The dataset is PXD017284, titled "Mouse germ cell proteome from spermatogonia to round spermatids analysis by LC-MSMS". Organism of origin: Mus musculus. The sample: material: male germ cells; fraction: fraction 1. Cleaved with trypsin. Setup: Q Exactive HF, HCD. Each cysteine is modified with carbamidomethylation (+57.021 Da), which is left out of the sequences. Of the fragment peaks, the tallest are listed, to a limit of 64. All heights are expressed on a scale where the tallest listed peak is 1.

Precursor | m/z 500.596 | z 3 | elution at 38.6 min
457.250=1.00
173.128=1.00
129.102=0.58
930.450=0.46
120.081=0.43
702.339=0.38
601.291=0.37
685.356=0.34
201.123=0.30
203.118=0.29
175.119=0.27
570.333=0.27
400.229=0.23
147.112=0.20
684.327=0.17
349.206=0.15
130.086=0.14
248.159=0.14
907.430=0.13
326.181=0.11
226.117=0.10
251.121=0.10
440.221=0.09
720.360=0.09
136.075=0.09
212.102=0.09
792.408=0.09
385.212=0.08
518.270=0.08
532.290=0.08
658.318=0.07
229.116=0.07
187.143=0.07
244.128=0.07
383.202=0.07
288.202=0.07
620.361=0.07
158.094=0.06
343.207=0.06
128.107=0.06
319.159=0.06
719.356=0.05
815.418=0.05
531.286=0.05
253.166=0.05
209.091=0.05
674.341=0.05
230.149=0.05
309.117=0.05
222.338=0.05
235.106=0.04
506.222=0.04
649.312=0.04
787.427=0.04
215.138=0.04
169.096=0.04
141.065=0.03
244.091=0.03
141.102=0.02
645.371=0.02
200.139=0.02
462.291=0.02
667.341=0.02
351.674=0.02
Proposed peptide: LRDTDTLDLGGPAR - 99%
Formula: C62H106N20O23
Calculated monoisotopic mass: 1498.7740 Da
Intensity explained: 51%
Cleavages seen: 8 of 13
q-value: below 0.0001
Identified fragments:
457.250=1.00 "y5"
173.128=1.00 "?"
129.102=0.58 "?"
930.450=0.46 "b8"
120.081=0.43 "?"
702.339=0.38 "b6"
601.291=0.37 "b5"
685.356=0.34 "y7"
201.123=0.30 "internal-LD-CO"
203.118=0.29 "?"
175.119=0.27 "y1"
570.333=0.27 "y6"
400.229=0.23 "y4"
147.112=0.20 "?"
684.327=0.17 "b6-H2O"
349.206=0.15 "?"
130.086=0.14 "?"
248.159=0.14 "?"
907.430=0.13 "?"
326.181=0.11 "y3-NH3"
226.117=0.10 "internal-GPA"
251.121=0.10 "?"
440.221=0.09 "y5-NH3"
720.360=0.09 "?"
136.075=0.09 "?"
212.102=0.09 "internal-GGP"
792.408=0.09 "?"
385.212=0.08 "?"
518.270=0.08 "?"
532.290=0.08 "?"
658.318=0.07 "?"
229.116=0.07 "internal-LD"
187.143=0.07 "internal-TL-CO"
244.128=0.07 "?"
383.202=0.07 "y4-NH3"
288.202=0.07 "?"
620.361=0.07 "?"
158.094=0.06 "y1-NH3"
343.207=0.06 "y3"
128.107=0.06 "?"
319.159=0.06 "?"
719.356=0.05 "?"
815.418=0.05 "b7"
531.286=0.05 "?"
253.166=0.05 "b2-NH3"
209.091=0.05 "?"
674.341=0.05 "a6"
230.149=0.05 "?"
309.117=0.05 "?"
222.338=0.05 "?"
235.106=0.04 "?"
506.222=0.04 "?"
649.312=0.04 "?"
787.427=0.04 "a7"
215.138=0.04 "internal-TL"
169.096=0.04 "internal-PA"
141.065=0.03 "?"
244.091=0.03 "?"
141.102=0.02 "internal-PA-CO"
645.371=0.02 "?"
200.139=0.02 "?"
462.291=0.02 "?"
667.341=0.02 "?"
351.674=0.02 "b6^2+"